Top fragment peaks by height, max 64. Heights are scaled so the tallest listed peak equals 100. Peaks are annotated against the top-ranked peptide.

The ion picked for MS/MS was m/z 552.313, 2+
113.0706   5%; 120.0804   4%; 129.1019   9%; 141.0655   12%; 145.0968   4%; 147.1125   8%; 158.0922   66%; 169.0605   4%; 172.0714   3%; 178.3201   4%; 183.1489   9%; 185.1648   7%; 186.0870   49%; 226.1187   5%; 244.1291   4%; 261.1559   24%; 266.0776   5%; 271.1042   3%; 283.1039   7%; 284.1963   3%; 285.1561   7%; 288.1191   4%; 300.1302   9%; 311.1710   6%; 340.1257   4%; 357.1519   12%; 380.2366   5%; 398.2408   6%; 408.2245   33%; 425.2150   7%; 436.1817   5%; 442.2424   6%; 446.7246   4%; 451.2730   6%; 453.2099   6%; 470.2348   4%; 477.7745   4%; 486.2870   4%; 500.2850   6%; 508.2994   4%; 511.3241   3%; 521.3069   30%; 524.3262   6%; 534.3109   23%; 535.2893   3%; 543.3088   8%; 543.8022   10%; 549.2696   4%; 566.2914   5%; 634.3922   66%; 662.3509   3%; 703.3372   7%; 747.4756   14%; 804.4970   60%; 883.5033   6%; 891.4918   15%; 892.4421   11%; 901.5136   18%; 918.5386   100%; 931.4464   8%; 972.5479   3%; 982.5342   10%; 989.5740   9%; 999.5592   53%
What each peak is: 120.08: imm F, 129.10: y1-H2O, 147.11: y1, 158.09: a2, 169.06: b2-NH3, 172.07: NG internal, 186.09: b2, 244.13: y2-NH3, 261.16: y2, 283.10: b3-NH3, 284.20: GIL internal, 285.16: NGI internal, 300.13: b3, 340.13: b4-NH3, 357.15: b4, 398.24: NGIL internal, 408.22: y3, 442.24: a5, 453.21: b5-NH3, 470.23: b5, 521.31: y4, 543.31: prec-H2O^2+, 543.80: prec-NH3^2+, 566.29: b6-NH3, 634.39: y5, 747.48: y6, 804.50: y7, 901.51: y8-NH3, 918.54: y8, 972.55: y9-NH3, 989.57: y9
Sequence: NANGILLFNK
Match confidence: very strong, 99%
Monoisotopic mass: 1102.6135 Da; Intensity explained: 69%; Bond coverage: 9 of 9; Measured neutral mass: 1102.611 Da; Peptide ends: one end was not made by the enzyme; Order not shown by the fragments: none

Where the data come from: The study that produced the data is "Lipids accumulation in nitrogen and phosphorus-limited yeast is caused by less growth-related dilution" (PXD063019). Organisms in this study: Yarrowia lipolytica and Rhodotorula toruloides. Experimental condition: strain: IFO0880; material: cells; method: label-free data-dependent acquisition, Orbitrap Fusion Lumos. Protein digestion was performed with trypsin. Fragmentation by HCD.